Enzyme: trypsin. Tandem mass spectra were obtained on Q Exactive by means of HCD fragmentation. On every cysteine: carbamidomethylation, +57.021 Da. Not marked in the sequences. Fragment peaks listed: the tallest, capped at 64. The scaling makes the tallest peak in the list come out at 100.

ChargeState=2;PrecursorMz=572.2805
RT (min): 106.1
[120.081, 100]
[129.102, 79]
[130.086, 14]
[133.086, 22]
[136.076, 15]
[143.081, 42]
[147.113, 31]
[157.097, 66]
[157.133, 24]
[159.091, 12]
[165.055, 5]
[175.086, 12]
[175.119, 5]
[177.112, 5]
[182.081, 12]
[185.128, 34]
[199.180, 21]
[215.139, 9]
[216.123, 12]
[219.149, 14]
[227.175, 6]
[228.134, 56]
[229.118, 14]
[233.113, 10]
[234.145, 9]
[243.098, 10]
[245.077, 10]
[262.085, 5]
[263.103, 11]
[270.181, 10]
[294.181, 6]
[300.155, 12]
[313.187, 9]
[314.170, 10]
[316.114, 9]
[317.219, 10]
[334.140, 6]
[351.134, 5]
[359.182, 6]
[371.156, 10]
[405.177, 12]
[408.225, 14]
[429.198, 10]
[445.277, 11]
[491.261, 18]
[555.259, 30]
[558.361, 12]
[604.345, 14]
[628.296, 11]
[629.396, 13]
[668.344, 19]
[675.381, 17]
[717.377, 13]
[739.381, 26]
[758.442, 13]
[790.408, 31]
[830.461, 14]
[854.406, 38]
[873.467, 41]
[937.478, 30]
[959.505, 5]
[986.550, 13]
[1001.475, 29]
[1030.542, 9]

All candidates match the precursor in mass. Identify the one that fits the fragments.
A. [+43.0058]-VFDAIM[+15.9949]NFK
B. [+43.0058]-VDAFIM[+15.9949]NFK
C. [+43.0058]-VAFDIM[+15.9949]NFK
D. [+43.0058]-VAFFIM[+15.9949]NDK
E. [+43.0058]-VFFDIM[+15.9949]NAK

Answer: A, [+43.0058]-VFDAIM[+15.9949]NFK.

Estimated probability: 90%
Matched peaks:
ion	m/z
y1+	147.113
y2+	294.181
y3+	408.225
y4+	555.259
y5+	668.344
y6+	739.381
y7+	854.406
y8+	1001.475
b1+	143.081
b3+	405.177
y1-H2O+	129.102
y1-NH3+	130.086
y4-CH4SO+	491.261
y5-CH4SO+	604.345
y6-CH4SO+	675.381
y7-CH4SO+	790.408
y8-CH4SO+	937.478
int. DAI	300.155
int. FDA	334.140
immonium F	120.081